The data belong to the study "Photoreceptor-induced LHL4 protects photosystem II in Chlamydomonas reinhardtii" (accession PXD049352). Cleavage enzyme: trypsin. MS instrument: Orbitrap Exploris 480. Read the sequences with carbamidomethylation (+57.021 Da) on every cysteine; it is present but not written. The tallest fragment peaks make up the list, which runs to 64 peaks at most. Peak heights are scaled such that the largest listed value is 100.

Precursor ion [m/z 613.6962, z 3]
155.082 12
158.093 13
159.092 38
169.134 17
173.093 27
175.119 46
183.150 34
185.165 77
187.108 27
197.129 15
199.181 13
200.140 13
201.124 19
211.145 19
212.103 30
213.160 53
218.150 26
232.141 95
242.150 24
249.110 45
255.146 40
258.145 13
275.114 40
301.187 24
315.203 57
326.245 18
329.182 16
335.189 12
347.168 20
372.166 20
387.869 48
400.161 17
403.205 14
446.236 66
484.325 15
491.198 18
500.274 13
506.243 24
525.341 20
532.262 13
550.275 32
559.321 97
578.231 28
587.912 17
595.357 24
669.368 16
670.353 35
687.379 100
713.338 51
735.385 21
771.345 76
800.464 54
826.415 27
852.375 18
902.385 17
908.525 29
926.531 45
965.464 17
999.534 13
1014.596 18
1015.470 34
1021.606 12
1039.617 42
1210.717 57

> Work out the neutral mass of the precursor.
The expression (m/z − 1.00728) × 3 evaluates to 1838.067 Da.

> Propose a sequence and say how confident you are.
ATGVTAKPVTILQIVDGR
Chance of being right: 99%

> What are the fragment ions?
175.119: y1, 232.141: y2, 347.168: y3, 446.236: y4, 559.321: y5, 687.379: y6, 800.464: y7, 1014.596: y9, 1210.717: y11, 173.093: b2, 329.182: b4, 926.531: b10, 1039.617: b11, 158.093: y1-17, 669.368: y6-18, 670.353: y6-17, 335.189: y6-18^2, 155.082: b2-18, 212.103: b3-18, 908.525: b10-18, 1021.606: b11-18, 301.187: a4, 169.134: internal-PV-28, 185.165: internal-IV-28, 197.129: internal-PV, 200.140: internal-AK, 201.124: internal-VT, 213.160: internal-IV, 242.150: internal-LQ, 258.145: internal-TGV

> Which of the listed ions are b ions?
b2, b4, b10 and b11.

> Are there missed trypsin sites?
None present.

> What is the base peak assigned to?
m/z 687.379 = y6; the last 6 residues (QIVDGR), charge 1+.

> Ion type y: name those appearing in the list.
y1, y2, y3, y4, y5, y6, y7, y9 and y11.